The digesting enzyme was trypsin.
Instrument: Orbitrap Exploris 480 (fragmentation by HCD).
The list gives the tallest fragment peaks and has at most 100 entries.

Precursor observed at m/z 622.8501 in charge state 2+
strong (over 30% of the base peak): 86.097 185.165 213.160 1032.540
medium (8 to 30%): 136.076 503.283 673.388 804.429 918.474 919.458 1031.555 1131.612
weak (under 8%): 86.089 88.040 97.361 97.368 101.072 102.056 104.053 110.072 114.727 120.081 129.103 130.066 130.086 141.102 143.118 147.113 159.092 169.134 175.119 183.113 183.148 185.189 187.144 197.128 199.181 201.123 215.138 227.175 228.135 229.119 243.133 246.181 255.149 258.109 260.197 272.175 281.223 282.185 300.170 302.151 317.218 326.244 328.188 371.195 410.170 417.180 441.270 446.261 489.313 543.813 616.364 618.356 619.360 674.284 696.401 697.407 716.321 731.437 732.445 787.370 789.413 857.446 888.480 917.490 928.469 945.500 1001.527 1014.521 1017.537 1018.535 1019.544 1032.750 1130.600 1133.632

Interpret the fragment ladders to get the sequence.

Precursor m/z = 622.8501, charge = 2+, neutral mass = 1243.686 Da.

y ladder, starting at 19.018 for water plus a proton, read from the C-terminus:
y1 147.113: +128.095 = K
y2 246.181: +99.068 = V
y3 317.218: +71.037 = A
y4 446.261: +129.043 = E
y5 503.283: +57.022 = G
y6 616.364: +113.081 = L/I
y7 673.388: +57.024 = G
y8 804.429: +131.041 = M
y9 919.458: +115.029 = maybe D
y10 1032.540: +113.082 = L/I
y11 1131.612: +99.072 = V
Step from the final y ion to the whole peptide (MH+): 113.08 = L/I

b ladder from the N-terminus, baseline proton = 1.007:
b2 213.160: +212.153 = perhaps L/I + V (order unknown)
b3 326.244: +113.084 = L/I
b4 441.270: +115.026 = maybe D

Together the steps give LVL<115.026>MGLGEAVK, with each open stretch written as its mass. L = Leu or Ile.

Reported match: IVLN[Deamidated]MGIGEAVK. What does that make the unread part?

N[Deamidated] accounts for the 115.026 gap (calc. 115.027).
Total: 1243.685 Da calculated, 1243.686 Da from the precursor.

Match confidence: confident, 99%
Marked peaks:
86.097,imm(L/I)
185.165,a2
213.160,b2
1032.540,y10
919.458,y9
673.388,y7
804.429,y8
503.283,y5
1131.612,y11
147.113,y1
129.103,y1-H2O
104.053,imm(M)
317.218,y3
228.135,int. GIG
616.364,y6
229.119,int. LN[Deamidated]
130.086,y1-NH3
441.270,b4
302.151,int. MGI
201.123,int. LN[Deamidated]-CO
246.181,y2
328.188,int. VLN[Deamidated]
417.180,int. LN[Deamidated]MG
326.244,b3
446.261,y4
300.170,y6-NH3++
102.056,imm(E)
258.109,int. GEA
371.195,int. IGEA
1014.521,y10-H2O